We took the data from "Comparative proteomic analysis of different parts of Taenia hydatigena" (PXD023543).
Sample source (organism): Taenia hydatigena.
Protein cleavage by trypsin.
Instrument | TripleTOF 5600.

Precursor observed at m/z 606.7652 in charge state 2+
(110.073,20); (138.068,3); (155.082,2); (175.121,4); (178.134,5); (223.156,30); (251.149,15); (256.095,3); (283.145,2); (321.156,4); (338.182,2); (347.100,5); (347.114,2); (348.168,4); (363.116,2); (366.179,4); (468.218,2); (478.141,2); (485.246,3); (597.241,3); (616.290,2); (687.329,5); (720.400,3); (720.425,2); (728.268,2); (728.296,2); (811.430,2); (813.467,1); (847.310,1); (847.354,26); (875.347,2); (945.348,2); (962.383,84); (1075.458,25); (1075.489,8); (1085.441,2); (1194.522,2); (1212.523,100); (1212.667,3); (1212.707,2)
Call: HIDC[+57.0215]AMFYR
Match probability: 99%
Alternative assignments: none in contention
Modified residues: carbamidomethylation on C4
Elemental formula: C53H77N15O14S2
Error: -4.7 ppm
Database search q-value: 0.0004
Measured neutral mass: 1211.516 Da
Fragment assignments:
y(1): 175.12
y(2): 338.18
y(3): 485.25
y(4): 616.29
y(5): 687.33
y(6): 847.35
y(7): 962.38
y(8): 1075.46
b(2): 251.15
b(3): 366.18
b(5): 597.24
b(6): 728.30
b(7): 875.35
y(2)-NH3: 321.16
y(3)-NH3: 468.22
y(7)-NH3: 945.35
b(3)-H2O: 348.17
a(2): 223.16
parent: 1212.52
int(DC[+57.0215]A): 347.10
int(C[+57.0215]AM): 363.12
int(DC[+57.0215]AM): 478.14
Imm-H: 110.07